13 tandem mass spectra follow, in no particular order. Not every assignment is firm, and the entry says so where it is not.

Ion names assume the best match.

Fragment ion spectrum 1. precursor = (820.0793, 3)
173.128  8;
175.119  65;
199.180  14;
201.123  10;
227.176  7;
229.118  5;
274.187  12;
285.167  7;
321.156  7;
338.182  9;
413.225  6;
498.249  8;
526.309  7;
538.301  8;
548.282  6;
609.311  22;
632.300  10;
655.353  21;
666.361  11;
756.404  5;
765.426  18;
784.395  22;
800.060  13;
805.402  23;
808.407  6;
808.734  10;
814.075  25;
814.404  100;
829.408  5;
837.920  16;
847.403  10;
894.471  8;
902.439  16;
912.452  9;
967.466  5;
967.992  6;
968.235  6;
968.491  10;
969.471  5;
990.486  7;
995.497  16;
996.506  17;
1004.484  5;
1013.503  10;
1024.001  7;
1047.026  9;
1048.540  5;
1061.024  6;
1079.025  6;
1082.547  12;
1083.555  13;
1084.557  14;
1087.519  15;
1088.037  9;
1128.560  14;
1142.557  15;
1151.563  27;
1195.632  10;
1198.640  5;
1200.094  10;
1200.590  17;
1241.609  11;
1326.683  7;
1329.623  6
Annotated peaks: 175.119: y1; 338.182: y2; 538.301: y4; 666.361: y5; 765.426: y6; 894.471: y7; 1082.547: y9; 1195.632: y10; 837.920: y14^2; 902.439: y15^2; 1151.563: y19^2; 285.167: b2; 413.225: b3; 526.309: b4; 655.353: b5; 784.395: b6; 912.452: b7; 1013.503: b8; 632.300: b10^2; 847.403: b14^2; 1004.484: b17^2; 1061.024: b18^2; 1142.557: b19^2; 321.156: y2-NH3; 1329.623: y11-NH3; 829.408: y14-NH3^2; 1079.025: y18-NH3^2; 498.249: b8-H2O^2; 756.404: a6; 814.075: precursor-H2O^3; 814.404: precursor-NH3^3; 173.128: int TV-CO; 201.123: int TV; 229.118: int EV; 1083.555: y9+i; 1084.557: y9+2i
Proposed peptide: RQQLEEQTVELSTEVQSLYR and a sodium ion in place of a proton (+21.982 Da), position not fixed by the fragments
Probability correct: 90%
Species: Homo sapiens | Precursor neutral mass: 2457.216 Da

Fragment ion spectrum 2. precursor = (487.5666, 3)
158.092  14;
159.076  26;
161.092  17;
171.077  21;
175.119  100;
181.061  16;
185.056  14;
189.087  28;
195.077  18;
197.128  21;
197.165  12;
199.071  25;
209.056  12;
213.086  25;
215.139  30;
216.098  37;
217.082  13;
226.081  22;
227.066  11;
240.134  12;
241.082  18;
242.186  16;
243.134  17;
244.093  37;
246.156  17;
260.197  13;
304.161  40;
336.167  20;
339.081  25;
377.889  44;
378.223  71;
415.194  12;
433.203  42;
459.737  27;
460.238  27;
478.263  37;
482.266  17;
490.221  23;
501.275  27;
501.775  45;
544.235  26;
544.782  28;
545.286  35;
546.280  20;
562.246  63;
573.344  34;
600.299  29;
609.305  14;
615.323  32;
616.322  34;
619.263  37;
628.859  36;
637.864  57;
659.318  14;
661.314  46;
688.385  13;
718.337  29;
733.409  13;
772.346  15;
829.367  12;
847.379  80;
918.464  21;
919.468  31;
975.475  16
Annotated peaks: 175.119: y1; 304.161: y2; 433.203: y3; 562.246: y4; 661.314: y5; 847.379: y6; 975.475: y7; 544.782: y8^2; 609.305: y9^2; 244.093: b2; 158.092: y1-NH3; 415.194: y3-H2O; 544.235: y4-H2O; 829.367: y6-H2O; 600.299: y9-H2O^2; 226.081: b2-H2O; 227.066: b2-NH3; 216.098: a2; 545.286: y8^2+i
Proposed peptide: NEELKE(cam)VEEER
Probability correct: 70%
Precursor neutral mass: 1459.678 Da

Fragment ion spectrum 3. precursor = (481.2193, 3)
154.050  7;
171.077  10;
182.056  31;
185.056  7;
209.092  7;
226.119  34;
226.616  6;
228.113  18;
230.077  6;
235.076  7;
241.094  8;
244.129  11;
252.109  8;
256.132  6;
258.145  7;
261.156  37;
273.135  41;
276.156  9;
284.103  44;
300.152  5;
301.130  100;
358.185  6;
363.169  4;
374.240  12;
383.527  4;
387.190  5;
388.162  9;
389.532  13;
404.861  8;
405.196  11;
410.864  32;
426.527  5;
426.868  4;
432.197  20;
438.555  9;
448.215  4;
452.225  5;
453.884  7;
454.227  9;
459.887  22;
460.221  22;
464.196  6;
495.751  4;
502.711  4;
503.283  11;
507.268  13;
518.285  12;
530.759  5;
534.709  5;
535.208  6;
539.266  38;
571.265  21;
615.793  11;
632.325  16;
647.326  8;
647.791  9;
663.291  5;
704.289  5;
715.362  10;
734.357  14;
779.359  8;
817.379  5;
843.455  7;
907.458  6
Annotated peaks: 261.156: y2; 374.240: y3; 503.283: y4; 632.325: y5; 571.265: y9^2; 647.791: y10^2; 432.197: y10^3; 301.130: b2; 388.162: b3; 534.709: b8^2; 244.129: y2-NH3; 273.135: a2; 535.208: b8^2+i
Proposed peptide: FH(ox)SM(diox)KMEEINK
Probability correct: 80%
Competing matches: FHSM(diox)KM(ox)EEINK (10%)
Same sequence; the site is what is uncertain.
Species: Homo sapiens | Precursor neutral mass: 1440.636 Da

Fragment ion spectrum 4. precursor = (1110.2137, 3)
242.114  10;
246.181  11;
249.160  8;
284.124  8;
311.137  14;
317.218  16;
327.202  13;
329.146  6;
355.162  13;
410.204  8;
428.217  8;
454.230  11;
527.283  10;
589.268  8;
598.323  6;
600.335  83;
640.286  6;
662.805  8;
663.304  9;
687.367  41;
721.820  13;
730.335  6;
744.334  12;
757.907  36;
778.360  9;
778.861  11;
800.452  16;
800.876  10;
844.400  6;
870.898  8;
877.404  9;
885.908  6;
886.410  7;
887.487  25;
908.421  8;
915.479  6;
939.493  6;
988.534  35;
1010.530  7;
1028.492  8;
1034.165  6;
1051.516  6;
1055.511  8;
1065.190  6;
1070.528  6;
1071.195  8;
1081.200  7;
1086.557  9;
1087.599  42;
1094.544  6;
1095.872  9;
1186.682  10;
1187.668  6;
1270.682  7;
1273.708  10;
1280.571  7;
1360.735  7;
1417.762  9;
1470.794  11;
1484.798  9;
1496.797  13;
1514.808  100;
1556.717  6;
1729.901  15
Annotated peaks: none made
Proposed peptide: unassigned
Precursor neutral mass: 3327.619 Da

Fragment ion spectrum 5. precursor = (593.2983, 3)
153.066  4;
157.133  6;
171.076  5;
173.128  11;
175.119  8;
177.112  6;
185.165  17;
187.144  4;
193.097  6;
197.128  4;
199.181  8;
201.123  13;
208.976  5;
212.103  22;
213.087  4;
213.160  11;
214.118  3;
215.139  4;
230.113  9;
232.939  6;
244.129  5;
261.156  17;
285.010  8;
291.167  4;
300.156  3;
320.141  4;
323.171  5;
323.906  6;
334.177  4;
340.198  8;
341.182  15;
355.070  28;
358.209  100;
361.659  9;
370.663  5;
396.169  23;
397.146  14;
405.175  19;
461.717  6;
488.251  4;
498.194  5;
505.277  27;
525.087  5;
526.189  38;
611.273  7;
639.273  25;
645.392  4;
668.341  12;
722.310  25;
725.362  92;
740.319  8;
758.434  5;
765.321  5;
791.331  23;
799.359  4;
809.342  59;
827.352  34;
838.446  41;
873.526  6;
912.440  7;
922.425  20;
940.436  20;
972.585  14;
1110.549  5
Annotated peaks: 261.156: y2; 358.209: y3; 505.277: y4; 668.341: y5; 725.362: y6; 838.446: y7; 397.146: b3; 526.189: b4; 639.273: b5; 320.141: b5^2; 740.319: b6; 370.663: b6^2; 827.352: b7; 940.436: b8; 1110.549: b10; 244.129: y2-NH3; 340.198: y3-H2O; 341.182: y3-NH3; 488.251: y4-NH3; 722.310: b6-H2O; 361.659: b6-H2O^2; 809.342: b7-H2O; 405.175: b7-H2O^2; 922.425: b8-H2O; 461.717: b8-H2O^2; 498.194: a4; 799.359: a7; 912.440: a8; 173.128: int SL-CO; 187.144: int LT-CO; 197.128: int LT-H2O; 201.123: int SL; 212.103: int PN; 215.139: int LT; 334.177: int LGY
Proposed peptide: H(cam)SDELTSLLGYFPNK
Probability correct: 45%
Competing matches: (cam)-HSDELTSLLGYFPNK (20%); HSD(cam)ELTSLLGYFPNK (5%)
Same sequence; the site is what is uncertain.
Precursor neutral mass: 1776.873 Da

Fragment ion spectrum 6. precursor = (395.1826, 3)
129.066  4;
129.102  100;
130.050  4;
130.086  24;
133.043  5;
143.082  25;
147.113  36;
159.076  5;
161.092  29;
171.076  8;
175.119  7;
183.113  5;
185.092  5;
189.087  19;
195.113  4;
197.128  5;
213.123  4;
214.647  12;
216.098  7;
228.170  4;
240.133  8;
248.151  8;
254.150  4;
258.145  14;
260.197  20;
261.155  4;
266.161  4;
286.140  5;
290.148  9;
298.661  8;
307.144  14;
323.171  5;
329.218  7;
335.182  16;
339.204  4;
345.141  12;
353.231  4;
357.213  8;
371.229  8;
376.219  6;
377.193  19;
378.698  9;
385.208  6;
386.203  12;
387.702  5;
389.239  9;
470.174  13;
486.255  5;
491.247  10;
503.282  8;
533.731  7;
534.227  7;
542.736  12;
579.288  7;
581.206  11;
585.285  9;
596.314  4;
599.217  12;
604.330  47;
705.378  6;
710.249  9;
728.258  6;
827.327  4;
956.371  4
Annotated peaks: 147.113: y1; 307.144: y2; 470.174: y3; 599.217: y4; 728.258: y5; 827.327: y6; 956.371: y7; 542.736: y8^2; 228.170: b2; 357.213: b3; 129.102: y1-H2O; 130.086: y1-NH3; 581.206: y4-H2O; 710.249: y5-H2O; 533.731: y8-H2O^2; 534.227: y8-NH3^2; 339.204: b3-H2O; 329.218: a3; 486.255: int KEVE; 133.043: Imm-C(cam)
Proposed peptide: VKEVEEM(diox)C(cam)K
Probability correct: 90%
Species: Homo sapiens | Precursor neutral mass: 1182.526 Da

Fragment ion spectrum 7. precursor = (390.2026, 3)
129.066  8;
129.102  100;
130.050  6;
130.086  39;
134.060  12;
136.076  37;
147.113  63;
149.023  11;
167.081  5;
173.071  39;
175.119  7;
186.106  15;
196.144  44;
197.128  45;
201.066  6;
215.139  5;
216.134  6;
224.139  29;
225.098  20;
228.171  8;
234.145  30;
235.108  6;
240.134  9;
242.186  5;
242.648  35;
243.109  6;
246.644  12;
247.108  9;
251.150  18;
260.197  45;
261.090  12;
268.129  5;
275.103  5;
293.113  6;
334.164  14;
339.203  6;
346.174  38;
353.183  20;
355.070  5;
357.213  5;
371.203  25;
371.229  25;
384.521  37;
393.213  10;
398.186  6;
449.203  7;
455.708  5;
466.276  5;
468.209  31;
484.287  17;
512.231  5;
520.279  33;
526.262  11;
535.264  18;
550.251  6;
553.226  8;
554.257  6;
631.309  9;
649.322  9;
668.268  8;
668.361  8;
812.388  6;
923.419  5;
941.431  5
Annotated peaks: 147.113: y1; 260.197: y2; 812.388: y6; 941.431: y7; 535.264: y8^2; 228.171: b2; 357.213: b3; 520.279: b4; 649.322: b5; 129.102: y1-H2O; 130.086: y1-NH3; 242.186: y2-H2O; 371.229: y3-H2O; 398.186: y6-NH3^2; 923.419: y7-H2O; 526.262: y8-H2O^2; 339.203: b3-H2O; 631.309: b5-H2O; 550.251: int KEYQ(deam); 136.076: Imm-Y
Proposed peptide: VKEYQ(deam)MELK
Probability correct: 98%
Species: Homo sapiens | Precursor neutral mass: 1167.586 Da

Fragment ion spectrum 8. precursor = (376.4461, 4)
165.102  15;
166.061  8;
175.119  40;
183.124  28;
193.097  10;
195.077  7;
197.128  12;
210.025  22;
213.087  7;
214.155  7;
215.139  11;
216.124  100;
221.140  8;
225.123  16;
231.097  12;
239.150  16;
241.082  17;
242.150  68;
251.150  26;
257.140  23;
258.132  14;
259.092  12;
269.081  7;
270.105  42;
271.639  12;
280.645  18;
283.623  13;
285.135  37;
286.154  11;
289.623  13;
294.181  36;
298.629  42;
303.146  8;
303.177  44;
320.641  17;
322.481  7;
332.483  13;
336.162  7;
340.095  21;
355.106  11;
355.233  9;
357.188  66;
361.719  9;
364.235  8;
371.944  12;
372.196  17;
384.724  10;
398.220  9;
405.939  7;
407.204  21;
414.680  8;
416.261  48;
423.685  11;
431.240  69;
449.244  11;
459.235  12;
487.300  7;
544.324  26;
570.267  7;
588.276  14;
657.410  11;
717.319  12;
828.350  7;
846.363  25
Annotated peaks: 294.181: y2; 431.240: y3; 216.124: y3^2; 544.324: y4; 657.410: y5; 384.724: y6^2; 449.244: y7^2; 846.363: b7; 423.685: b7^2; 239.150: b2-H2O; 459.235: b4-H2O; 588.276: b5-H2O; 717.319: b6-H2O; 828.350: b7-H2O; 414.680: b7-H2O^2; 371.944: precursor-H2O^4; 364.235: int IIH; 398.220: int IHF; 372.196: precursor-H2O^4+i
Proposed peptide: QKGYEEE(-h2o)IIHFK
Probability correct: 65%
Competing matches: QKGYE(-h2o)EEIIHFK (10%); QKGYEE(-h2o)EIIHFK (10%)
Same sequence; the site is what is uncertain.
Species: Homo sapiens | Precursor neutral mass: 1501.755 Da

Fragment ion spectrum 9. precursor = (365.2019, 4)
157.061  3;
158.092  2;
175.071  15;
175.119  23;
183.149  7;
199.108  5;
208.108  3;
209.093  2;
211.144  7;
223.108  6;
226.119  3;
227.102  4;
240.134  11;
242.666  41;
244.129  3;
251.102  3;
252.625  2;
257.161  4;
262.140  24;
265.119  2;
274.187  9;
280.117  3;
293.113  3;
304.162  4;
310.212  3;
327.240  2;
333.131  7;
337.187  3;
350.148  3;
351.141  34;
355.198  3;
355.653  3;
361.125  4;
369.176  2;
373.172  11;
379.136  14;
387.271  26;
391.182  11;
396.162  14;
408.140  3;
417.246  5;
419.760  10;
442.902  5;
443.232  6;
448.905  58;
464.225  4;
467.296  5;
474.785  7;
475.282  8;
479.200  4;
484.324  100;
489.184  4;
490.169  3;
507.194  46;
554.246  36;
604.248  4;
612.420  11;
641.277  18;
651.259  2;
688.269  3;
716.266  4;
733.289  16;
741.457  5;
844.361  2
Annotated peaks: 175.119: y1; 274.187: y2; 387.271: y3; 484.324: y4; 242.666: y4^2; 612.420: y5; 741.457: y6; 419.760: y7^2; 475.282: y8^2; 448.905: y12^3; 158.092: y1-NH3; 467.296: y4-NH3; 257.161: a3; 183.149: int PL-CO; 199.108: int PE-CO; 209.093: int Q(-nh3)P; 211.144: int PL; 227.102: int PE; 310.212: int PLV; 337.187: int PEK-H2O; 355.198: int PEK; 396.162: int GNSH
Proposed peptide: LGNSHQ(-nh3)PEKPLVR
Probability correct: 40%
Competing matches: LGN(-nh3)SHQPEKPLVR (30%)
Same sequence; the site is what is uncertain.
Precursor neutral mass: 1456.778 Da

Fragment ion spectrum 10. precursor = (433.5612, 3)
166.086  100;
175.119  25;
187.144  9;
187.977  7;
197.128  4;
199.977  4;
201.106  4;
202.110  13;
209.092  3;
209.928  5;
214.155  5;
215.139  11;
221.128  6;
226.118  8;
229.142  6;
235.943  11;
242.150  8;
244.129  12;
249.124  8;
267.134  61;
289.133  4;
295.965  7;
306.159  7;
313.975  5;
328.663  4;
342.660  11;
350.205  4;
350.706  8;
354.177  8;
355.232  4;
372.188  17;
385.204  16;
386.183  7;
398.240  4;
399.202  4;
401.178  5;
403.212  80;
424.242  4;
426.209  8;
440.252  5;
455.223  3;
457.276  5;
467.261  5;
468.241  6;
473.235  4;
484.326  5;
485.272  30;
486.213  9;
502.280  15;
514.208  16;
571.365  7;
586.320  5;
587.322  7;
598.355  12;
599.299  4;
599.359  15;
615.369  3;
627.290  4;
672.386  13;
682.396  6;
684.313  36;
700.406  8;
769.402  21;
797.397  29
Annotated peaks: 175.119: y1; 306.159: y2; 403.212: y3; 202.110: y3^2; 502.280: y4; 615.369: y5; 672.386: y6; 514.208: b4; 627.290: b5; 684.313: b6; 342.660: b6^2; 797.397: b7; 399.202: b7^2; 289.133: y2-NH3; 385.204: y3-H2O; 386.183: y3-NH3; 486.213: a4; 599.299: a5; 769.402: a7
Proposed peptide: RD(-h2o)EMLGLVPMR
Probability correct: 35%
Competing matches: RDE(-h2o)MLGLVPMR (30%)
Same sequence; the site is what is uncertain.
Precursor neutral mass: 1297.662 Da

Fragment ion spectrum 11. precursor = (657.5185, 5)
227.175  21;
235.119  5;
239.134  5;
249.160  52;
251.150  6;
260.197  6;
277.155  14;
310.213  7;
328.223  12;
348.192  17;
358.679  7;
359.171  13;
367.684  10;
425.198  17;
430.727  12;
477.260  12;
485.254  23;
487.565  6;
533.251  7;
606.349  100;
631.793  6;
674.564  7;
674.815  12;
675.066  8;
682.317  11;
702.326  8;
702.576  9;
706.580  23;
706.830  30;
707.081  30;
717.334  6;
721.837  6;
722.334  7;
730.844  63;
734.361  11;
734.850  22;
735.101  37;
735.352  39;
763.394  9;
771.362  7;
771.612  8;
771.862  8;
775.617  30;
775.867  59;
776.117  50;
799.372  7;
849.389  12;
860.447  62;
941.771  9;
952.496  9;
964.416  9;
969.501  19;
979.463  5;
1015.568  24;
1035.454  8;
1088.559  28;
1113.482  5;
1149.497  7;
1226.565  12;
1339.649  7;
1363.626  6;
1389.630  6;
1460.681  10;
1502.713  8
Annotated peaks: 477.260: y3; 239.134: y3^2; 734.361: y5; 367.684: y5^2; 849.389: y6; 425.198: y6^2; 964.416: y7; 1035.454: y8; 1149.497: y9; 631.793: y10^2; 1363.626: y11; 682.317: y11^2; 1460.681: y12; 730.844: y12^2; 487.565: y12^3; 799.372: y13^2; 533.251: y13^3; 941.771: y23^3; 979.463: y24^3; 348.192: b3; 1339.649: b23^2; 717.334: y5-NH3; 358.679: y5-H2O^2; 359.171: y5-NH3^2; 721.837: y12-H2O^2; 722.334: y12-NH3^2
Proposed peptide: ALYLQQRPEDETELHPTLNADDQEC(pam)KR
Probability correct: 75%
Precursor neutral mass: 3282.556 Da

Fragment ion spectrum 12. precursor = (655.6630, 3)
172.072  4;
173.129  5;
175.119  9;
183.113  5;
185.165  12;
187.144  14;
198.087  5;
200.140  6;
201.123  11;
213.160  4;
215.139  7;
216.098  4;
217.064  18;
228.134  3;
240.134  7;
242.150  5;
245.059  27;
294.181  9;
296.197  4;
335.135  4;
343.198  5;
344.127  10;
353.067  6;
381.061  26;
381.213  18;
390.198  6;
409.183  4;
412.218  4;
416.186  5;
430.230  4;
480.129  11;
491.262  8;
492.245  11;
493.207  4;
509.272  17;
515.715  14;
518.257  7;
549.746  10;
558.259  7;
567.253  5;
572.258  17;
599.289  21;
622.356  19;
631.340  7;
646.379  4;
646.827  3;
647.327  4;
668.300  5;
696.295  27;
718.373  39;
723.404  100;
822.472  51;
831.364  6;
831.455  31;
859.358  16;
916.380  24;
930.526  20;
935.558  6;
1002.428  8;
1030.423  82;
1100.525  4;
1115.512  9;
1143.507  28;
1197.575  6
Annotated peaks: 294.181: y2; 381.213: y3; 509.272: y4; 622.356: y5; 723.404: y6; 822.472: y7; 935.558: y8; 409.183: b3; 567.253: b5; 696.295: b6; 859.358: b7; 916.380: b8; 1030.423: b9; 515.715: b9^2; 1143.507: b10; 572.258: b10^2; 491.262: y4-H2O; 492.245: y4-NH3; 668.300: a6; 831.364: a7; 1002.428: a9; 1115.512: a10; 172.072: int GN; 173.129: int VT-CO; 183.113: int VT-H2O; 185.165: int LV-CO; 187.144: int TI-CO; 198.087: int QS-H2O; 200.140: int NL-CO; 201.123: int VT; 213.160: int LV; 215.139: int TI; 216.098: int QS; 228.134: int NL; 242.150: int IQ; 335.135: int YGN; 343.198: int TIQ; 430.230: int TIQS
Proposed peptide: VDH(cam)TGEYGNLVTIQSFK
Probability correct: 55%
Competing matches: (cam)-VDHTGEYGNLVTIQSFK (10%); VD(cam)HTGEYGNLVTIQSFK (5%)
Same sequence; the site is what is uncertain.
Precursor neutral mass: 1963.967 Da

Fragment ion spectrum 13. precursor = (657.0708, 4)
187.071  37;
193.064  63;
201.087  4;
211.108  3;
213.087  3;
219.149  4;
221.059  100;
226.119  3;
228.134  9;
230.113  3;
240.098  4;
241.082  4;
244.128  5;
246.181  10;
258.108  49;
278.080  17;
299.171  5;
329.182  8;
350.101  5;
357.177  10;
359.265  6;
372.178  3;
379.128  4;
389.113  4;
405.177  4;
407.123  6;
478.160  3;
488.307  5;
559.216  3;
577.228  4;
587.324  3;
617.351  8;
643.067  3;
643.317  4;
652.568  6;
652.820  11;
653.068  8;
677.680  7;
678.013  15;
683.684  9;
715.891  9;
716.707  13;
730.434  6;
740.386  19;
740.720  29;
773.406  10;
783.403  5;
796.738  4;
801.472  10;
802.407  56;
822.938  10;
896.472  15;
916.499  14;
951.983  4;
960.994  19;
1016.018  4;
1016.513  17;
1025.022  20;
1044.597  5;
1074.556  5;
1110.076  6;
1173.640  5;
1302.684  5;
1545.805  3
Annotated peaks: 246.181: y2; 359.265: y3; 488.307: y4; 617.351: y5; 730.434: y6; 801.472: y7; 916.499: y8; 1044.597: y9; 1173.640: y10; 587.324: y10^2; 1302.684: y11; 715.891: y12^2; 1545.805: y13; 773.406: y13^2; 822.938: y14^2; 896.472: y15^2; 960.994: y16^2; 1025.022: y17^2; 683.684: y17^3; 1074.556: y18^2; 716.707: y18^3; 1110.076: y19^2; 740.386: y19^3; 783.403: y20^3; 802.407: y21^3; 221.059: b2; 278.080: b3; 407.123: b4; 478.160: b5; 577.228: b6; 951.983: y16-H2O^2; 1016.018: y17-H2O^2; 1016.513: y17-NH3^2; 389.113: b4-H2O; 559.216: b6-H2O; 193.064: a2; 379.128: a4; 652.568: precursor-H2O^4; 652.820: precursor-NH3^4; 187.071: int GE; 201.087: int EA; 228.134: int VQ; 230.113: int QE-CO; 240.098: int QE-H2O; 244.128: int DK; 258.108: int QE; 299.171: int AVQ; 350.101: int M(diox)GE; 357.177: int VQE; 372.178: int IEE; 405.177: int QEF; 653.068: precursor-NH3^4+i; 740.720: y19^3+i
Proposed peptide: GM(diox)GEAVQEFVDKEEKDAIEELVK
Probability correct: 90%
Species: Homo sapiens | Precursor neutral mass: 2624.254 Da

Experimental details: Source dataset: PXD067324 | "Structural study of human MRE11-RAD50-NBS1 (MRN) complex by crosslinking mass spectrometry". The sample was prepared from Homo sapiens. Crosslinking mass spectrometry of purified recombinant human MRE11-RAD50-NBS1 (MRN) complex bound to DNA in the presence of ATM, to support cryo-EM structural models of DNA end sensing. One crosslinked gel sample was injected twice with two stepped collision energy settings. MRN (Expi293F) with 80 bp dsDNA, ATP and ATM crosslinked with BS3, SDS-PAGE, in-gel trypsin digestion, C18 StageTips; EASY-nLC 1200 55 cm C18 column, Orbitrap Exploris 480 DDA top10, stepped HCD; xiSEARCH crosslink search. Proteins were proteolysed with trypsin. Mass spectrometer used: Orbitrap Exploris 480. Where isotope peaks gave a fragment's charge, it was converted to its singly charged m/z.